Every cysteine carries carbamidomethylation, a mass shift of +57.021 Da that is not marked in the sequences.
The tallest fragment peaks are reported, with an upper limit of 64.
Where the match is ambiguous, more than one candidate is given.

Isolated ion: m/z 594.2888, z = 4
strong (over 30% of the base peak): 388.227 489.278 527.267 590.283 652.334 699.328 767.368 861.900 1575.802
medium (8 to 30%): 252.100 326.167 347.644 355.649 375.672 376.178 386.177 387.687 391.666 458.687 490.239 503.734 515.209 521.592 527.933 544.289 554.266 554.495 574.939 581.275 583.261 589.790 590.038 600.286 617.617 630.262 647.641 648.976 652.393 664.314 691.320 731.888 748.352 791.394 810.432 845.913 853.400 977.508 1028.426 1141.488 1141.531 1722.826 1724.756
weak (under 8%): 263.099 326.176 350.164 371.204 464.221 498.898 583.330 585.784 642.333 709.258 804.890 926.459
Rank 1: TNYHNPADDLKQPIDYTAAAR (90%)
PTMs: none
Elemental formula: C103H156N30O35
Error: -3.7 ppm
Explained intensity: 55%
Bond coverage: 9 of 20
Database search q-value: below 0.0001
Ion assignments:
767.368,y7
489.278,y5
388.227,y4
652.334,y6
861.900,b15^2+
590.283,internal-PIDYT
699.328,b12^2+
1722.826,b15
977.508,y9
630.262,b5
589.790,parent-H2O^4+
375.672,y7-NH3^2+
1028.426,b9
574.939,b15^3+
1141.488,b10
544.289,y10-H2O^2+
590.038,parent-NH3^4+
355.649,b6-NH3^2+
853.400,b15-NH3^2+
498.898,b13^3+
371.204,y4-NH3

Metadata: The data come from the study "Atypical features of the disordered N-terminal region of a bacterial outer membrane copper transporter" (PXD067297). Sampled organism(s): Caulobacter vibrioides NA1000. Sample conditions: strain: NA1000; medium: PYE. The sample was digested using trypsin. These spectra were measured on timsTOF Pro.